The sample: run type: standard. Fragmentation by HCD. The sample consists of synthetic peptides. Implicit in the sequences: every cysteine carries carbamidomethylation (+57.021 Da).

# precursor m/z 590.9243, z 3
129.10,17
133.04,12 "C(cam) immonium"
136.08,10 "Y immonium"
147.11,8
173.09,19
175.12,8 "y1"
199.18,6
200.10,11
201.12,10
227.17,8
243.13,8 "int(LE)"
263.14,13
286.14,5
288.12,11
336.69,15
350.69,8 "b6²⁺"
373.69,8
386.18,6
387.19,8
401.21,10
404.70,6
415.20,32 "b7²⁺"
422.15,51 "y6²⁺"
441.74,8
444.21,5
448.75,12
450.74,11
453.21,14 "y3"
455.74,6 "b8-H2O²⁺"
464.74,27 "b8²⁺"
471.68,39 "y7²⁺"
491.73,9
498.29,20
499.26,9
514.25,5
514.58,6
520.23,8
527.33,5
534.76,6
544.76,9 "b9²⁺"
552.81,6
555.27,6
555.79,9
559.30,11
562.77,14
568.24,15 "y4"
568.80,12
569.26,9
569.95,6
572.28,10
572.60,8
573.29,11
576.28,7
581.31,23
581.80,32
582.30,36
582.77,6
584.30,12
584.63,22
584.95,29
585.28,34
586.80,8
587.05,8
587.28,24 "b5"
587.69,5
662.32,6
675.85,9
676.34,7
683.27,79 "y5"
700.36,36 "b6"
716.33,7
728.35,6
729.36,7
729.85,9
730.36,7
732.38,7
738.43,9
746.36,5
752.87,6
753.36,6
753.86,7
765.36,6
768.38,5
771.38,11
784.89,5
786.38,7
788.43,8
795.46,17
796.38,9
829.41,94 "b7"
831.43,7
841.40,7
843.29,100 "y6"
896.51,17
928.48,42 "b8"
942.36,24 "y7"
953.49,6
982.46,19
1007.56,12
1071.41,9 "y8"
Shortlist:
1. SERDVLEVCDDYDR	confident
Modifications: only the fixed ones | Formula: C71H111N21O30S | Theoretical neutral mass: 1769.7526 Da | Precursor mass error: -0.9 ppm | Intensity explained: 44% | Residues whose order the peaks leave open: S1-V5, Y12-D13